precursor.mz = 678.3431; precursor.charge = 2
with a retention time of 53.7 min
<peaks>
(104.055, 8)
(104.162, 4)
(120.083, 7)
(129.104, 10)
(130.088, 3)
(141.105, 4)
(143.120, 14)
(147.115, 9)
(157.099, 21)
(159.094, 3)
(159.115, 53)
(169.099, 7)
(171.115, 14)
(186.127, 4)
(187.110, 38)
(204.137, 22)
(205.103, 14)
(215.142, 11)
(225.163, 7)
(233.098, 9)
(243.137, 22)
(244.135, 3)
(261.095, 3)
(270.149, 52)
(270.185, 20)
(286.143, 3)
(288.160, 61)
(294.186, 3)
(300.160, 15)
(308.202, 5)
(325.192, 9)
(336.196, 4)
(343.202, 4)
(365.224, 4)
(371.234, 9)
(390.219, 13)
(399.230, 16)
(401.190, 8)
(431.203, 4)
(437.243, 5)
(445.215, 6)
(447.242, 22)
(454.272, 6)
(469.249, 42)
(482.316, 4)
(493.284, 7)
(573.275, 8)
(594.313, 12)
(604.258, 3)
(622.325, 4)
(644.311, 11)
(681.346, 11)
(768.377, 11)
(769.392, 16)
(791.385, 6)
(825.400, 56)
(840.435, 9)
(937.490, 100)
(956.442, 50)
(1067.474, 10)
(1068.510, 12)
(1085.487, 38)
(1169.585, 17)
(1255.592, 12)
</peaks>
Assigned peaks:
| m/z | ion |
|---|---|
| 104.055 | Imm-M |
| 120.083 | Imm-F |
| 129.104 | y1-H2O+ |
| 130.088 | y1-NH3+ |
| 147.115 | y1+ |
| 159.115 | a2+ |
| 169.099 | b2-H2O+ |
| 187.110 | b2+ |
| 205.103 | int. TM-CO |
| 233.098 | int. TM |
| 270.149 | b3-H2O+ |
| 288.160 | b3+ |
| 294.186 | y2+ |
| 365.224 | y3+ |
| 401.190 | b4-H2O+ |
| 445.215 | int. PAFE |
| 469.249 | y8++ |
| 493.284 | y4+ |
| 573.275 | int. PAFEQ |
| 622.325 | y5+ |
| 644.311 | int. PAFEQA |
| 769.392 | y6+ |
| 840.435 | y7+ |
| 937.490 | y8+ |
| 1169.585 | y10+ |
Suggested sequence: SVTMPAFEQAFK
Certainty: high, 90%
Calculated mass: 1354.6591 Da
Precursor error: +9.2 ppm
Intensity explained: 51%
Cleavages seen: 10 of 11
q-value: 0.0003
Protein match: Putative rhodanese-related sulfurtransferase (BTBSAS_180001, A0A2X0QGC3)
Organism: Brochothrix thermosphacta
Observed mass: 1354.672 Da
Order not fixed by the main ion series: S1-V2
Further peaks fit a co-eluting peptide: VGIEMGSSFGWGK (2+), giving b2+ 157.099, y2+ 204.137, b3+ 270.185, y3+ 390.219, b4+ 399.230, y4+ 447.242, y5+ 594.313, y6+ 681.346, y7+ 768.377, y8+ 825.400, y9+ 956.442, y10+ 1085.487, y12+ 1255.592

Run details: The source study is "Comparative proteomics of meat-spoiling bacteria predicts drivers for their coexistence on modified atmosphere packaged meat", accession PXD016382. Recorded for this sample: material: bacterial cells; medium: meat simulation medium; time: exponential growth phase. Cleavage enzyme: trypsin. The mass spectrometer used was Q Exactive HF-X, with HCD as the fragmentation method.